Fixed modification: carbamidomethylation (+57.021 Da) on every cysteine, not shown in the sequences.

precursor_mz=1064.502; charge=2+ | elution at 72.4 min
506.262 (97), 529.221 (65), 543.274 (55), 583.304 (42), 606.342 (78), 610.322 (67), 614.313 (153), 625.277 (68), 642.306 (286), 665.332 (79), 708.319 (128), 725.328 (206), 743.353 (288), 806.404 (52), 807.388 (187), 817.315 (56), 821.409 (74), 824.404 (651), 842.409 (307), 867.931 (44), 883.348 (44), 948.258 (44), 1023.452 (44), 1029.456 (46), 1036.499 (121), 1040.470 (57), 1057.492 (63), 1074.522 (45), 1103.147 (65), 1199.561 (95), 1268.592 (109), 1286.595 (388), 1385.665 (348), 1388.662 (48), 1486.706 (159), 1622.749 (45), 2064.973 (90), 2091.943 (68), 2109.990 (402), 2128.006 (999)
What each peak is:
| m/z | ion |
|---|---|
| 529.22 | b5 |
| 614.31 | a6 |
| 625.28 | b6-NH3 |
| 642.31 | b6 |
| 743.35 | b7 |
| 821.41 | y7 |
| 824.40 | b8-H2O |
| 842.41 | b8 |
| 1036.50 | y9 |
| 1199.56 | y10 |
| 1268.59 | y11-H2O |
| 1286.60 | y11 |
| 1385.67 | y12 |
| 1486.71 | y13 |
| 1622.75 | b15 |
| 2128.01 | precursor |
Proposed peptides:
- DLADNLTVSYNTSEVIM[Oxidation]AR: 0.90
Explained intensity: 66% | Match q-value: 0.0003 | Neutral mass: 2126.989 Da

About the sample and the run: The peptides come from proteins digested with trypsin. MS instrument: timsTOF Pro.